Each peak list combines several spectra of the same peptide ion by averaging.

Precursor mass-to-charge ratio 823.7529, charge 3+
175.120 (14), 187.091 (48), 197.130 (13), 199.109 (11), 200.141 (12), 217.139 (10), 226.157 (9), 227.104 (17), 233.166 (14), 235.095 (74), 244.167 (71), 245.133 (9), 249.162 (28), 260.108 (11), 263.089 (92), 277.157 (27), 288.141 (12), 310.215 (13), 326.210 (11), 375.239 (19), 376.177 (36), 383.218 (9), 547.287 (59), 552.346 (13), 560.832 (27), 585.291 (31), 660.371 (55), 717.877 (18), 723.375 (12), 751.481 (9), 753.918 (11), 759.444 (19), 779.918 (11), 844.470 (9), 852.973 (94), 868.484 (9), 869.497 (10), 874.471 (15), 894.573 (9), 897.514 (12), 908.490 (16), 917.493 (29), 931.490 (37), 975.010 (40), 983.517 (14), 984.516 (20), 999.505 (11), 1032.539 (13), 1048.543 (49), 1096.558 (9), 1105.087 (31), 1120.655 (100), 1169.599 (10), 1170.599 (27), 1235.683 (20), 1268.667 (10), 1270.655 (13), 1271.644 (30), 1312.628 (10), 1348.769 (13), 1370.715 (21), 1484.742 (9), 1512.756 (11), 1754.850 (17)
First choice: VGMALGNASIATDAYATAYRLDPK (0.60)
Peak identities:
- y2, 244.167
- b3, 288.141
- b20++, 999.505
- y11, 1268.667
- y2-H2O, 226.157
- y7-H2O, 844.470
- y13, 1484.742

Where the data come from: The biological material was derived from Escherichia coli. The fragments were produced by HCD.